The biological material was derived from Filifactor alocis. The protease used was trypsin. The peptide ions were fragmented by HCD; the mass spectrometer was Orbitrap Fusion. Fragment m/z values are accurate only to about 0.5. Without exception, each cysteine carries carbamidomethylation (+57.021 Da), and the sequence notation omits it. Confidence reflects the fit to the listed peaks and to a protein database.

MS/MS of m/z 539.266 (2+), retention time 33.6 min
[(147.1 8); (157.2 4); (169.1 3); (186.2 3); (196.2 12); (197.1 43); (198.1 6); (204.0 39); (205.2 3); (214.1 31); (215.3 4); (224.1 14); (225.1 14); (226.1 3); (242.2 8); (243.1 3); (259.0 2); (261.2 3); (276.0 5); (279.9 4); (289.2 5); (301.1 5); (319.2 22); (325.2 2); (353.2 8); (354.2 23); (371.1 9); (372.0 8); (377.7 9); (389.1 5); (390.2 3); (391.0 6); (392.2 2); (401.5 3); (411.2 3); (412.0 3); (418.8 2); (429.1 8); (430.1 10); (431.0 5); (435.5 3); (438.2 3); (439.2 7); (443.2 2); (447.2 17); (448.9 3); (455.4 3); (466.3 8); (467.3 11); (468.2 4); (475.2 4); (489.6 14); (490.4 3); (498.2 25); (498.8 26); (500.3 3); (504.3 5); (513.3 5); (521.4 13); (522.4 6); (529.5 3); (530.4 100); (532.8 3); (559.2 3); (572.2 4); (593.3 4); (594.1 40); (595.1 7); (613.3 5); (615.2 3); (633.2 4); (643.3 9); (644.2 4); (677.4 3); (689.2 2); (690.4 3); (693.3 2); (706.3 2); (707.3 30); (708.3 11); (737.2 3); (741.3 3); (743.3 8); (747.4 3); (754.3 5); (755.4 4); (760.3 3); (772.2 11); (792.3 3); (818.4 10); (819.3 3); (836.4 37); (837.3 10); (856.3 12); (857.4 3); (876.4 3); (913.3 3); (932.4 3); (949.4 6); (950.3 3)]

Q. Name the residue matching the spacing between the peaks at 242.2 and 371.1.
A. They sit 128.9 apart, and that matches glutamate (E) (residue mass 129.0).

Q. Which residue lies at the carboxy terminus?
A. K = lysine.

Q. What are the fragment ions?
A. y1 (147.1); y2 (204.0); y3 (319.2); y4 (447.2); y5 (594.1); y6 (707.3); y7 (836.4); y8 (949.4); b2 (242.2); b3 (371.1); y3-H2O (301.1); y4-H2O (429.1); y7-H2O (818.4); b2-H2O (224.1); b3-H2O (353.2); b3-NH3 (354.2); b4-NH3 (467.3); b5-H2O (613.3); b7-H2O (856.3); a2 (214.1); prec-H2O++ (530.4); b4-NH3 iso1 (468.2); y5 iso1 (595.1); y6 iso1 (708.3); y7 iso1 (837.3); y8 iso1 (950.3)

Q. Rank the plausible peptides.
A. QLEIM[Oxidation]QDGK, probability 99%

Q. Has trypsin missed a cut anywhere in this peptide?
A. No site was missed.

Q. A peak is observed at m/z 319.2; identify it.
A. The ion observed at m/z 319.2 is y3. It represents the last 3 residues (DGK), charge 1+.

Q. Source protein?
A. fructose-bisphosphate aldolase (HMPREF0389_00042, D6GR38), residues 5 to 13.